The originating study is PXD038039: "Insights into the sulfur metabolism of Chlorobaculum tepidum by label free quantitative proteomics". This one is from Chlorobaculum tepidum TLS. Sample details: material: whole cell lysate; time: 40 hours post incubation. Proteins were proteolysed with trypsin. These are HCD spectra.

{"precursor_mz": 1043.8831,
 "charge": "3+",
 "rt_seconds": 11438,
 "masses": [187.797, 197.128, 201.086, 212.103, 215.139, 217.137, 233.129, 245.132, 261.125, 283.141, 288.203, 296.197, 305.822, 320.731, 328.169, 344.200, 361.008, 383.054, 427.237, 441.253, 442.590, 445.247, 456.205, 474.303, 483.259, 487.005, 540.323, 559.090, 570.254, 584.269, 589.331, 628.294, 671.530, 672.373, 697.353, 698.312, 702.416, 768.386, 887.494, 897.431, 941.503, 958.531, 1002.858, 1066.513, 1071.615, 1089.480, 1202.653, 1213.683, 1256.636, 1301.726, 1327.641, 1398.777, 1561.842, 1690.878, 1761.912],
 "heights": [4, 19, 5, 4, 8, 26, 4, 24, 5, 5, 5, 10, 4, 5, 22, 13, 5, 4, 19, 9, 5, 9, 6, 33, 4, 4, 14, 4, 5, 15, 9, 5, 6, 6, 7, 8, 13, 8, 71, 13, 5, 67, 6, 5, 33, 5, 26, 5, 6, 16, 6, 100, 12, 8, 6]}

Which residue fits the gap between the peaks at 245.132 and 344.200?
gap=99.068; residue=valine (V); residue mass=99.068

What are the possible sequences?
{"MIVTINPATGEQLAEYPVMIAGQIDSVLR": "confident, 99%"}

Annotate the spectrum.
288.203 → y2
474.303 → y4
589.331 → y5
702.416 → y6
887.494 → y8
958.531 → y9
1071.615 → y10
1202.653 → y11
1301.726 → y12
1398.777 → y13
1561.842 → y14
1690.878 → y15
1761.912 → y16
245.132 → b2
344.200 → b3
445.247 → b4
672.373 → b6
427.237 → b4-H2O
540.323 → b5-H2O
217.137 → a2
197.128 → internal PV
201.086 → internal AE
212.103 → internal NP
215.139 → internal TI
233.129 → internal YP-CO
261.125 → internal YP
283.141 → internal NPA
328.169 → internal PVM
441.253 → internal PVMI
456.205 → internal PATGE
584.269 → internal PATGEQ

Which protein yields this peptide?
Aldehyde dehydrogenase family protein (CT1573, Q8KC53), residues 1 to 29.

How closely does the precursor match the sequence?
Theory gives m/z 1043.8823; the error is then +0.8 ppm.

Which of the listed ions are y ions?
y2, y4, y5, y6, y8, y9, y10, y11, y12, y13, y14, y15 and y16.